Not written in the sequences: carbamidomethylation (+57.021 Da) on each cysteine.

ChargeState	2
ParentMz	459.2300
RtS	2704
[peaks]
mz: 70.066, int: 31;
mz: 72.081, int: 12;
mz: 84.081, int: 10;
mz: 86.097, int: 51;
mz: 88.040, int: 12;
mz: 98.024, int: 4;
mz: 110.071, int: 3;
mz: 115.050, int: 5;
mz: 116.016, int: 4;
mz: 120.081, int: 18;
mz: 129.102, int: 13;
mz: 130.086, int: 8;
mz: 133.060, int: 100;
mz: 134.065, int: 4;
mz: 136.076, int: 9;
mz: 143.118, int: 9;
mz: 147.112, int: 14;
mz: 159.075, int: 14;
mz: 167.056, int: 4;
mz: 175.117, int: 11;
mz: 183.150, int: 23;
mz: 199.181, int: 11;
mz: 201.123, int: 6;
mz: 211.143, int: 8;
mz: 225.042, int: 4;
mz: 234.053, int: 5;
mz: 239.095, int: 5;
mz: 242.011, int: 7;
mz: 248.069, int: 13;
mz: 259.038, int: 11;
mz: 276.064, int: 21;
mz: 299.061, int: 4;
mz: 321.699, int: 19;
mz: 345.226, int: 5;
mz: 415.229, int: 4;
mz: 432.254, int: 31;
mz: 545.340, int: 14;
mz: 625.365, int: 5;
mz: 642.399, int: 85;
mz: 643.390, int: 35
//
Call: DCPISGLR
How sure: confident
Other possibilities: -
PTMs: only the fixed ones; Calculated mass: 916.4437 Da; Explained intensity: 52%; Cleavages seen: 5 of 7; Measured neutral mass: 916.445 Da
Fragment matches:
y1	175.117
y3	345.226
y4	432.254
y5	545.340
y6	642.399
y6 2+	321.699
b2	276.064
y4-NH3	415.229
y6-NH3	625.365
a1	88.040
a2	248.069
int PI-CO	183.150
int IS	201.123
int PI	211.143
Imm-P	70.066
Imm-L/I	86.097

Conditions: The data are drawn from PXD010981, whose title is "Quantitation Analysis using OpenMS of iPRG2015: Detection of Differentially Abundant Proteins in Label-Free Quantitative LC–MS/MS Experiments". The material is from Saccharomyces cerevisiae. Proteins were cut into peptides with trypsin. Measured on Q Exactive (HCD).